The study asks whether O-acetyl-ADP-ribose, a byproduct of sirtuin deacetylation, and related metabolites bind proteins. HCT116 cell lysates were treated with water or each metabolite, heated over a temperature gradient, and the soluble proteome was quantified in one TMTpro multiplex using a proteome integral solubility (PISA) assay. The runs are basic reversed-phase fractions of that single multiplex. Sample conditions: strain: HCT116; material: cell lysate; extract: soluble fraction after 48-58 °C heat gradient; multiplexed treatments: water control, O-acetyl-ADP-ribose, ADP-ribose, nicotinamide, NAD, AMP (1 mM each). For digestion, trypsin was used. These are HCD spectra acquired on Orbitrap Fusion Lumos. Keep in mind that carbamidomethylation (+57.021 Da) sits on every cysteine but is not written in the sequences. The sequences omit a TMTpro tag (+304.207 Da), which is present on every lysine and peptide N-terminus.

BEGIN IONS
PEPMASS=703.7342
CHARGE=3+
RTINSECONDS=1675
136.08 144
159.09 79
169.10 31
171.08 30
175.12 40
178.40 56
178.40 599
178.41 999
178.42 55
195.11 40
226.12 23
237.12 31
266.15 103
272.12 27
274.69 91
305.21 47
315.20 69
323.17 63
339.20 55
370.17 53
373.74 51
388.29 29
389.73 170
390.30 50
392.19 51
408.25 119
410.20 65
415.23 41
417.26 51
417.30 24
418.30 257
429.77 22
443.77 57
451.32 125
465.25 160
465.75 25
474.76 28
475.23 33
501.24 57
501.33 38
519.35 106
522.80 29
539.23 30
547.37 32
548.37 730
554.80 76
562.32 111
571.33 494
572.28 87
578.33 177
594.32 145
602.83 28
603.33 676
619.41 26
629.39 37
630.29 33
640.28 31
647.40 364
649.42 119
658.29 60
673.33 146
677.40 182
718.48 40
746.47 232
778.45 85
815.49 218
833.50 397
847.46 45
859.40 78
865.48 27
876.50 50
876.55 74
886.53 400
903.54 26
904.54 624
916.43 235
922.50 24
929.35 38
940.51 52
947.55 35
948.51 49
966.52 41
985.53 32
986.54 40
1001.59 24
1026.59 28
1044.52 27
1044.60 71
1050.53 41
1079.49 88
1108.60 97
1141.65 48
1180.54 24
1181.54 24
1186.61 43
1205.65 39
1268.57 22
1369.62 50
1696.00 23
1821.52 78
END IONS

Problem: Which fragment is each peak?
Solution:
  169.10 int AP
  195.11 int PP
  226.12 int PAG
  266.15 int APP
  274.69 y2^2
  305.21 intact tag
  323.17 int PPAG
  389.73 y4-H2O^2
  390.30 a1
  410.20 int PPAGS
  418.30 b1
  451.32 y1
  501.33 b2-H2O
  519.35 b2
  522.80 y8-CH4SO^2
  548.37 y2
  554.80 y8^2
  571.33 y9-CH4SO^2
  594.32 y9-H2O^2
  603.33 y9^2
  619.41 a3
  629.39 b3-H2O
  647.40 b3
  649.42 y3
  718.48 a4
  746.47 b4
  778.45 y4-H2O
  815.49 b5-H2O
  833.50 b5
  865.48 y5-H2O
  876.55 a6
  886.53 b6-H2O
  904.54 b6
  922.50 y6-H2O
  940.51 y6
  947.55 y7-CH4SO
  1001.59 b7
  1044.60 y8-CH4SO
  1108.60 y8
  1141.65 y9-CH4SO
  1205.65 y9

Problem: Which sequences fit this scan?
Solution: ITQVSAPPAGSM[Oxidation]TPK (99%)

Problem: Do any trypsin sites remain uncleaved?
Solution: None.

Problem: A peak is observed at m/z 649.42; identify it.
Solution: Identity of m/z 649.42: y3 - the last 3 residues (TPK), charge 1+.